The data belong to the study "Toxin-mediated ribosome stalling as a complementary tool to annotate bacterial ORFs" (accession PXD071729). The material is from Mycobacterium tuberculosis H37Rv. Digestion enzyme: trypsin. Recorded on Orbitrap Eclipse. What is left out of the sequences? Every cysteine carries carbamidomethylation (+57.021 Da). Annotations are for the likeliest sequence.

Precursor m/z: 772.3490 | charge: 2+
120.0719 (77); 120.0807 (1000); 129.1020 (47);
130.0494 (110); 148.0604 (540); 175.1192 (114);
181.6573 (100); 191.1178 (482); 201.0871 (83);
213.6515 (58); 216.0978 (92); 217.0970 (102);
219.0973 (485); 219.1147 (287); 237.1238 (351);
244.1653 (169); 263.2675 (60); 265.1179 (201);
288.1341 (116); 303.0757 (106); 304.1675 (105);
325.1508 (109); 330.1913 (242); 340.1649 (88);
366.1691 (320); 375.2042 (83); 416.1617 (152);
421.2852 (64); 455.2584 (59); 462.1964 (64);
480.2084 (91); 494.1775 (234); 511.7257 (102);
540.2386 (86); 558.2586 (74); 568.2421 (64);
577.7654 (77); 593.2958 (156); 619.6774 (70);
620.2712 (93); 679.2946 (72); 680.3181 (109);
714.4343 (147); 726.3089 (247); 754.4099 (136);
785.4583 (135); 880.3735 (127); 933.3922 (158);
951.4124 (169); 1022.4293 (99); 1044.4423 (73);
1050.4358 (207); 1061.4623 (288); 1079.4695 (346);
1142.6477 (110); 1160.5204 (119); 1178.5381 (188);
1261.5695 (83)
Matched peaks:
120.08,F immonium
148.06,y1
219.10,y2
191.12,internal FA-CO
237.12,a2
1079.47,b11
366.17,y3
1061.46,b11-H2O
219.11,internal FA
265.12,b2
1178.54,b12
951.41,b9
933.39,b9-H2O
593.30,b5
880.37,b8
1160.52,b12-H2O
130.05,y1-H2O
304.17,internal GVF
1022.43,b10
216.10,internal SQ
480.21,b4
375.20,internal AGVF
1261.57,y13-H2O
201.09,y2-H2O
462.20,b4-H2O
Match: TYSQIDDGAAGVFAE (almost certain)
PTMs: none | Elemental formula: C67H98N16O26 | Share of listed intensity explained: 62% | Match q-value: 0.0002 | Taxon: Mycobacterium tuberculosis